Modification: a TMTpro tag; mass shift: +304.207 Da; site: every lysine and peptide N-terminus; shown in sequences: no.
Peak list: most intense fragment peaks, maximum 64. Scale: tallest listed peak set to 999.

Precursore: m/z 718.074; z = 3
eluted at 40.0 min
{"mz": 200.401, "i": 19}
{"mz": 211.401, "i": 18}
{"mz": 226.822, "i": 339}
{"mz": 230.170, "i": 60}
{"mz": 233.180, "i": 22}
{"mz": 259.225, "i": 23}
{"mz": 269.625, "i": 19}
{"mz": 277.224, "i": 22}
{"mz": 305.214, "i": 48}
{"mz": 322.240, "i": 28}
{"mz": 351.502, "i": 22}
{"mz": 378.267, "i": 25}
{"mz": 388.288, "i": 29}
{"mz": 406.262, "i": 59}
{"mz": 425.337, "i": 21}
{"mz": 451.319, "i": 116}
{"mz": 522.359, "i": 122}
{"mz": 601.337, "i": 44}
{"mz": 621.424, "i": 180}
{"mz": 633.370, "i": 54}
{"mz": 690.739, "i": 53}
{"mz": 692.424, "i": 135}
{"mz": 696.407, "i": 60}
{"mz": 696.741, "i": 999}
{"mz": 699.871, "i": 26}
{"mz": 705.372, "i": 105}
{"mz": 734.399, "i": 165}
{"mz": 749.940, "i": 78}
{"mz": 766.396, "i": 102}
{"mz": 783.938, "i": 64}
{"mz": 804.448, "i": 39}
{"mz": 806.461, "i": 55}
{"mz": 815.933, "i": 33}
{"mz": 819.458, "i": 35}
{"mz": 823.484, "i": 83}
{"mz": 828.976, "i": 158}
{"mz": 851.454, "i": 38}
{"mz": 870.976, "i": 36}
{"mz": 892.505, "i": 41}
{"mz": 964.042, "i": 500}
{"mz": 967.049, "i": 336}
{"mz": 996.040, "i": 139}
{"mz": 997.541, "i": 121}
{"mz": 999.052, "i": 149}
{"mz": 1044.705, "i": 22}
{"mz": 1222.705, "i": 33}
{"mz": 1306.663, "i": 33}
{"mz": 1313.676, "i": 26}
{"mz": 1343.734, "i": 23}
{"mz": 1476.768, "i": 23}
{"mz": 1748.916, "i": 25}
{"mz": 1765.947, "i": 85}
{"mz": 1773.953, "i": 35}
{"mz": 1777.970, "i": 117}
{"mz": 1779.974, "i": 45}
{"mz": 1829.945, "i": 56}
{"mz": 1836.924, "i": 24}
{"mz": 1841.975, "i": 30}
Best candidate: TM[Oxidation]TDKQSDVAK
Probability: 99%
Chemical formula: C73[13C]21H161N17[15N]6O30S
Matched intensity: 41%
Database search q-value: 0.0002
Protein: Small ribosomal subunit protein uS2 (rpsB, Q6MGY6)
Observed mass: 2151.200 Da
Fragment annotation: {"305.214": "cleaved tag", "378.267": "a1+", "406.262": "b1+", "451.319": "y1+", "522.359": "y2+", "601.337": "b5++", "621.424": "y3+", "692.424": "y7++", "696.741": "prec-CH4SO+++", "705.372": "b4-CH4SO+", "749.940": "y8++", "766.396": "b8++", "806.461": "y5-NH3+", "815.933": "b9++", "823.484": "y5+", "851.454": "b10++"}

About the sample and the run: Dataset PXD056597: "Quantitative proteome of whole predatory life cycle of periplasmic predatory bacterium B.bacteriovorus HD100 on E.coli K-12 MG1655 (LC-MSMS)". Sample source (organism): Bdellovibrio bacteriovorus HD100. Proteins were proteolysed with trypsin. The instrument used was Orbitrap Fusion Lumos.